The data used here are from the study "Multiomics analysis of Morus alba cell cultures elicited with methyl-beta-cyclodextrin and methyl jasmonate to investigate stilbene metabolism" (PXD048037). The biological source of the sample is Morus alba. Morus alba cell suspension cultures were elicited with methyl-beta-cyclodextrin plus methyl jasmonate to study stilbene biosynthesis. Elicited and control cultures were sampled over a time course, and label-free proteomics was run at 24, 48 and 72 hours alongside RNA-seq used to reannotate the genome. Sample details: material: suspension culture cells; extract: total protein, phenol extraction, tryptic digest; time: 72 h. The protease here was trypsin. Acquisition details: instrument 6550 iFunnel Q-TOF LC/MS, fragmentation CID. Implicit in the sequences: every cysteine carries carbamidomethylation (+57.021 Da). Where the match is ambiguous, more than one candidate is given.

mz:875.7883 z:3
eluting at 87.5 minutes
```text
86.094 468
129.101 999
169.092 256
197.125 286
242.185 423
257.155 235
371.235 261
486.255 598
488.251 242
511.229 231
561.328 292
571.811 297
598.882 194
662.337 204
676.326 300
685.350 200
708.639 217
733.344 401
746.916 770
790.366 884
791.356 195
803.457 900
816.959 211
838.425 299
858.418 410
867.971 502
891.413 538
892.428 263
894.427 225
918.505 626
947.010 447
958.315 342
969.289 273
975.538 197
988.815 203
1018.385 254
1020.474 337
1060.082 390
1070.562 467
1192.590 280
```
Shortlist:
  IKEDPSLKPILEEIETGGPAAMMR 0.90
PTMs: none | Theoretical neutral mass: 2624.3554 Da | Precursor error: -4.7 ppm | Matched intensity: 57% | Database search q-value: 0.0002 | Stretches of unproven order: I1-K2, P5-I10, L11-E13, P19-R24
Ions assigned:
803.46: b14++
790.37: y8
746.92: b13++
918.51: b16++
486.26: b4
891.41: y9
867.97: b15++
86.09: L/I immonium
1070.56: y20++
947.01: b17++
242.19: b2
733.34: y7
1020.47: y10
676.33: y6
561.33: b10++
1192.59: y22++
371.24: b3
975.54: b18++